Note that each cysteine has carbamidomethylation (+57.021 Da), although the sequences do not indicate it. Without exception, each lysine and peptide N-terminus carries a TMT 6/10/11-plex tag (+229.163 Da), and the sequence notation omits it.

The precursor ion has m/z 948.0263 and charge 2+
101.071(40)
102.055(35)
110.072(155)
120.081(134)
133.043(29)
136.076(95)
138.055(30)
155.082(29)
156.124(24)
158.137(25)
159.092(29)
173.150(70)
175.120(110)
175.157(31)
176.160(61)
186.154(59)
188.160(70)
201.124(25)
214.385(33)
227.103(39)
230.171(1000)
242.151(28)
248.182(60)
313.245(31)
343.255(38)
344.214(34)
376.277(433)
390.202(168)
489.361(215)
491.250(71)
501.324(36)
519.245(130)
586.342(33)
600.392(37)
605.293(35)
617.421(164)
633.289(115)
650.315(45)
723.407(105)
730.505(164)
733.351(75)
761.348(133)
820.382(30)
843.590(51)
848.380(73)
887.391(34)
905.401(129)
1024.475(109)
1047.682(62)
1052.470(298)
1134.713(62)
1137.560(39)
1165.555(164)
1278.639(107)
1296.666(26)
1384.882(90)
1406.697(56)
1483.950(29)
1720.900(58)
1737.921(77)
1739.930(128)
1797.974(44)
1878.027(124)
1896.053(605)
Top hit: CENQSGFILQLK, 0.99
Calculated mass: 1894.0388 Da | Intensity explained: 63% | Bonds covered: 11 of 11 | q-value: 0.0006 | Protein match: Microtubule-associated tumor suppressor 1 (MTUS1, Q9ULD2) | Neutral mass: 1894.038 Da | Residues the ladder does not order: none
Peaks accounted for: 101.07 -> imm(Q) | 102.06 -> imm(E) | 120.08 -> imm(F) | 133.04 -> imm(C(cam)) | 230.17 -> intact tag | 242.15 -> int. LQ | 376.28 -> y1 | 390.20 -> b1 | 489.36 -> y2 | 491.25 -> a2 | 519.25 -> b2 | 600.39 -> y3-NH3 | 605.29 -> a3 | 617.42 -> y3 | 633.29 -> b3 | 730.51 -> y4 | 733.35 -> a4 | 761.35 -> b4 | 820.38 -> a5 | 843.59 -> y5 | 848.38 -> b5 | 887.39 -> b6-H2O | 905.40 -> b6 | 1024.48 -> a7 | 1047.68 -> y7 | 1052.47 -> b7 | 1134.71 -> y8 | 1137.56 -> a8 | 1165.56 -> b8 | 1278.64 -> b9 | 1406.70 -> b10

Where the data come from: This sample is of Homo sapiens origin. Conditions of this sample: strain: iPSC line with NKX2-1 GFP and SFTPC tdTomato reporters; material: iPSC-derived alveolar epithelial type 2 cells; genotype: doxycycline-inducible KRAS G12D in AAVS1; extract: whole proteome; tmt mix: doxycycline vs vehicle. The proteins had been digested by trypsin. Note that the instrument was Q Exactive HF-X. Fragment peaks have been charge-reduced to 1+ wherever their charge could be determined.